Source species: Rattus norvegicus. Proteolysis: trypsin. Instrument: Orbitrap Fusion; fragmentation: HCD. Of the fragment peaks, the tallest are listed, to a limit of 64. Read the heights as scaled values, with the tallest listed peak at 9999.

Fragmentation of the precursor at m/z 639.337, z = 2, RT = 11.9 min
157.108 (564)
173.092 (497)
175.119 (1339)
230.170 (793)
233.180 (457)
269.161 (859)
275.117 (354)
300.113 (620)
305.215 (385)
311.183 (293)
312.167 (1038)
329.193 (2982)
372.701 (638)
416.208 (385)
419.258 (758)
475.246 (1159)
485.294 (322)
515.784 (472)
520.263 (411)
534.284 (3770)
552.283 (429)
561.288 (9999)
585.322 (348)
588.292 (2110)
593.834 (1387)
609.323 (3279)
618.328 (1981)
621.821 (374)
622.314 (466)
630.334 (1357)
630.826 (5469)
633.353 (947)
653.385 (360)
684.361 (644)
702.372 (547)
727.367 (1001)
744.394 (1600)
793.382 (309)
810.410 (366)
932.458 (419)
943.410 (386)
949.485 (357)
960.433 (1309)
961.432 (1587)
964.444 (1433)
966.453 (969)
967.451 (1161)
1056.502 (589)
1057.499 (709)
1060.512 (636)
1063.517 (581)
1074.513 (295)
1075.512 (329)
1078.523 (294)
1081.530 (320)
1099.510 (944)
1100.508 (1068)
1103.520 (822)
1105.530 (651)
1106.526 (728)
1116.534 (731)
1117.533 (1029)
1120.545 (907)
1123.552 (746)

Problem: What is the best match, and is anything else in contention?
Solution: (tmtpro)-NDVC(cam)RPGR [0.99]

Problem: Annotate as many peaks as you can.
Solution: 175.119 is y1 | 329.193 is y3 | 485.294 is y4 | 744.394 is y6 | 372.701 is y6^2 | 419.258 is b1 | 534.284 is b2 | 633.353 is b3 | 793.382 is b4 | 949.485 is b5 | 475.246 is b5^2 | 552.283 is b7^2 | 157.108 is y1-H2O | 311.183 is y3-H2O | 312.167 is y3-NH3 | 727.367 is y6-NH3 | 932.458 is b5-NH3 | 630.334 is p-H2O^2 | 630.826 is p-NH3^2 | 416.208 is internal-VC(cam)R | 305.215 is whole tag

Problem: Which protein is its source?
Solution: Sodium/potassium-transporting ATPase subunit beta-2 (Atp1b2, P13638), residues 126 to 133.